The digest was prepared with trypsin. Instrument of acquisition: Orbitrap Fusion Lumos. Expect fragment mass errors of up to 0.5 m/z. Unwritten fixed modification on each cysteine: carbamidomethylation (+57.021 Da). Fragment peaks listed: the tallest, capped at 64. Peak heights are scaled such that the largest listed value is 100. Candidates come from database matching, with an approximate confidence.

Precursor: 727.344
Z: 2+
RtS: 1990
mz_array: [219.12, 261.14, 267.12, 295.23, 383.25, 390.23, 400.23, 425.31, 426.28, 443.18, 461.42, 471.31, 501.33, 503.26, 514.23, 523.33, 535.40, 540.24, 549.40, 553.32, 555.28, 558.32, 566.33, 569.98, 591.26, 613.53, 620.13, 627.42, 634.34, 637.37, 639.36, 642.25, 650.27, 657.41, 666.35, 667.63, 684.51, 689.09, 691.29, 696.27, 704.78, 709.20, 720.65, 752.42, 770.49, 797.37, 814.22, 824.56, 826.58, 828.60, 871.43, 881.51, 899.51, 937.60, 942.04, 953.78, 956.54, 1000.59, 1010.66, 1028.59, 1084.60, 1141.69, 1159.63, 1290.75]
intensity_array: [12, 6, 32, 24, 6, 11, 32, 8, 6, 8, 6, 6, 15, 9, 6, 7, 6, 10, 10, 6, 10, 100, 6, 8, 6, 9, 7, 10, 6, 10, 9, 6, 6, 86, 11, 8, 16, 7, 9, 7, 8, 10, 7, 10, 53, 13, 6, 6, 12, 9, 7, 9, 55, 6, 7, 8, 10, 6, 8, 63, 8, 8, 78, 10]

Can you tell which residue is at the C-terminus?
Arginine, R.

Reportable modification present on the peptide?
None.

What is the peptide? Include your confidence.
YMMEEIVGTPAGR, 99%

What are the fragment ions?
* 400.23 = y4
* 501.33 = y5
* 558.32 = y6
* 657.41 = y7
* 770.49 = y8
* 899.51 = y9
* 1028.59 = y10
* 1159.63 = y11
* 1290.75 = y12
* 295.23 = b2
* 555.28 = b4
* 797.37 = b6
* 383.25 = y4-17
* 540.24 = y6-18
* 639.36 = y7-18
* 752.42 = y8-18
* 881.51 = y9-18
* 1010.66 = y10-18
* 1141.69 = y11-18
* 666.35 = b5-18
* 267.12 = a2

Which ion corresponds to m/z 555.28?
The ion at m/z 555.28 is b4, corresponding to the first 4 residues (YMME), charge 1+.

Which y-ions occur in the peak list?
y4, y5, y6, y7, y8, y9, y10, y11 and y12.

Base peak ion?
Identity of m/z 558.32: y6 - the last 6 residues (GTPAGR), charge 1+.

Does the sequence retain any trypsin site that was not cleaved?
No.